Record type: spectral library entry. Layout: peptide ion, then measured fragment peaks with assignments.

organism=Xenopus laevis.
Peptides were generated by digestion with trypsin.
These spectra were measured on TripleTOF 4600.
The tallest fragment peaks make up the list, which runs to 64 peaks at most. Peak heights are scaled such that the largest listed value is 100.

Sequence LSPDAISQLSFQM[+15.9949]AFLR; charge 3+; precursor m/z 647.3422
[1015.519,100] <y8>
[951.521,80]
[781.413,75] <y6>
[928.491,74] <y7>
[653.353,64] <y5>
[506.314,56] <y4>
[284.123,55]
[484.244,50] <b5>
[717.412,48] <y6-CH4SO>
[612.308,47]
[794.415,42] <b8-H2O>
[793.410,40]
[864.486,40]
[1128.601,36]
[597.323,35] <b6>
[812.429,35] <b8>
[589.343,33]
[369.213,29]
[213.086,27]
[1064.601,27] <y9-CH4SO>
[700.386,27]
[594.287,26]
[725.389,25]
[435.270,25] <y3>
[466.237,23] <b5-H2O>
[1739.937,23]
[1343.684,22] <y11>
[398.212,20]
[456.233,19] <y7-NH3²⁺>
[764.389,18] <y13²⁺>
[288.203,18] <y2>
[465.244,16]
[655.364,16]
[763.396,16]
[300.132,16]
[207.110,15]
[371.159,15] <internal-SPDA>
[579.315,15] <b6-H2O>
[1128.588,15] <y9>
[553.273,14]
[708.354,14]
[1279.711,14]
[363.184,13]
[508.290,13]
[777.414,13]
[216.096,13]
[481.210,13]
[330.140,12]
[501.269,12]
[998.504,12]
[569.305,11]
[994.538,11] <b10-H2O>
[1721.886,11] <y15-H2O>
[413.193,11]
[1343.707,11]
[439.217,11]
[812.435,11]
[235.112,11]
[259.091,11]
[925.509,11] <b9>
[1238.668,10] <y10-H2O>
[395.170,10]
[450.214,10]
[1675.754,10]
Confidence: very high, 99%